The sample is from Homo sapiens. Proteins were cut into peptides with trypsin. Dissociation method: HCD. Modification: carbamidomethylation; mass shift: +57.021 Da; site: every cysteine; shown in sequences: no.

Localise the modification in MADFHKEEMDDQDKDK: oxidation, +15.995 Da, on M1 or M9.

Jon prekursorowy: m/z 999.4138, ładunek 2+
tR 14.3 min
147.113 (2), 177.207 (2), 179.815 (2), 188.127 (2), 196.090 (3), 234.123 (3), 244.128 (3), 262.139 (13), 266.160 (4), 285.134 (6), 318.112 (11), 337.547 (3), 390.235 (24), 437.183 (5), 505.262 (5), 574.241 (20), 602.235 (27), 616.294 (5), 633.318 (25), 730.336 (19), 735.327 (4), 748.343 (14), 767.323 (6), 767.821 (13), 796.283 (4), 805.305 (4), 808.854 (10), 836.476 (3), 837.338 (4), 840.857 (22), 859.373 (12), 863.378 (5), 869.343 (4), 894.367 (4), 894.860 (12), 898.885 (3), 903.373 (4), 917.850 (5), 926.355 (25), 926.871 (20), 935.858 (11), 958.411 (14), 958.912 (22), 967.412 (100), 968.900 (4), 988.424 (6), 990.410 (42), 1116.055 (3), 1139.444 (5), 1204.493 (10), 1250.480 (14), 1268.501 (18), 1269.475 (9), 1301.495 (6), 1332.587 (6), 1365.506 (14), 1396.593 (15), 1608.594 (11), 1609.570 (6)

The ions b5 at 602.235, y13²⁺ at 840.857 and y10 at 1268.501 fit M9 and not M1. Position of the modification: M9. Written out: MADFHKEEM[Oxidation]DDQDKDK.

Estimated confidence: 99%
Matched peaks:
967.412,parent-CH4SO²⁺
990.410,parent-H2O²⁺
602.235,b5
633.318,y5
926.355,b15²⁺
390.235,y3
840.857,y13²⁺
574.241,a5
730.336,b6
1268.501,y10
1396.593,y11
748.343,y6
1250.480,b10
1365.506,b11
262.139,y2
859.373,b7
1608.594,b13
318.112,b3
1204.493,y10-CH4SO
988.424,b8
1332.587,y11-CH4SO
767.323,y12²⁺
285.134,internal FH
505.262,y4
616.294,y5-NH3
863.378,y7
1139.444,y9
917.850,b15-NH3²⁺
266.160,internal HK
735.327,y12-CH4SO²⁺
796.283,b13-NH3²⁺
244.128,y2-H2O
147.113,y1